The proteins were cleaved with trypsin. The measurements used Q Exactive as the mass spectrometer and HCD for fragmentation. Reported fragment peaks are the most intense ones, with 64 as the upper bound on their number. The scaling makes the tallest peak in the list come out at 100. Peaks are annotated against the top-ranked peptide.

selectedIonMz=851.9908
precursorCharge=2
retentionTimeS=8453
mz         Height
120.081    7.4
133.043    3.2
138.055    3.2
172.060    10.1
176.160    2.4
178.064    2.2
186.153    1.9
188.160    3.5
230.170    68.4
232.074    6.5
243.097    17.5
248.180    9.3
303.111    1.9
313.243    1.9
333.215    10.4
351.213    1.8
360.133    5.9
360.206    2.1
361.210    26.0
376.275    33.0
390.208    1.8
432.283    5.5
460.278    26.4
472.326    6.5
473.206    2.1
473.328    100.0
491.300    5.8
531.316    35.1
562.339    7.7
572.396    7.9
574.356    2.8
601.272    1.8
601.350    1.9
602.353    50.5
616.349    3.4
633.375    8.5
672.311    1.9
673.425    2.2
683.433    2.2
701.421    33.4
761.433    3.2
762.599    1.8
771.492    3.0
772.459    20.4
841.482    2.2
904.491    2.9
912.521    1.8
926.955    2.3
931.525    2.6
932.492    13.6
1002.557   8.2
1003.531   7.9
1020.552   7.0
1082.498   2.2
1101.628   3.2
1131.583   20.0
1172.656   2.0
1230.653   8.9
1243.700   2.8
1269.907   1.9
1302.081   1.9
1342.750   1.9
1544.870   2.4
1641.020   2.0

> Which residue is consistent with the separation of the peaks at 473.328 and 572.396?
Gap 99.068: valine (V), residue mass 99.068.

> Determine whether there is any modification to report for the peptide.
Yes. Modification list: a TMT 6/10/11-plex tag on the N-terminus, carbamidomethylation on C7 and a TMT 6/10/11-plex tag on K12.

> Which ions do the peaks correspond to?
376.275 (y1 +K(tmt)) | 473.328 (y2 +P) | 572.396 (y3 +V) | 771.492 (y5 +AQ) | 931.525 (y6 +C(cam)) | 1002.557 (y7 +A) | 1101.628 (y8 +V) | 1172.656 (y9 +A) | 1243.700 (y10 +A) | 361.210 (b1 +(tmt)-M) | 460.278 (b2 +V) | 531.316 (b3 +A) | 602.353 (b4 +A) | 701.421 (b5 +V) | 772.459 (b6 +A) | 932.492 (b7 +C(cam)) | 1003.531 (b8 +A) | 1131.583 (b9 +Q) | 1230.653 (b10 +V) | 683.433 (y4-NH3) | 333.215 (a1) | 432.283 (a2) | 574.356 (a4) | 673.425 (a5) | 904.491 (a7) | 232.074 (int. AC(cam)) | 303.111 (int. AC(cam)A) | 360.133 (int. C(cam)AQ) | 133.043 (C(cam) immonium) | 230.170 (cleaved tag)

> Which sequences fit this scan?
* (tmt)-MVAAVAC(cam)AQVPK(tmt): 0.99

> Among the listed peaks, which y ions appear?
y1, y2, y3, y5, y6, y7, y8, y9 and y10.

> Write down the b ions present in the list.
b1, b2, b3, b4, b5, b6, b7, b8, b9 and b10.

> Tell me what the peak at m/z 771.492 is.
The m/z 771.492 peak is y5, meaning the last 5 residues (AQVPK), charge 1+.

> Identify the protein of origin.
Methylcrotonoyl-CoA carboxylase beta chain, mitochondrial (MCCC2, Q9HCC0), residues 425 to 436.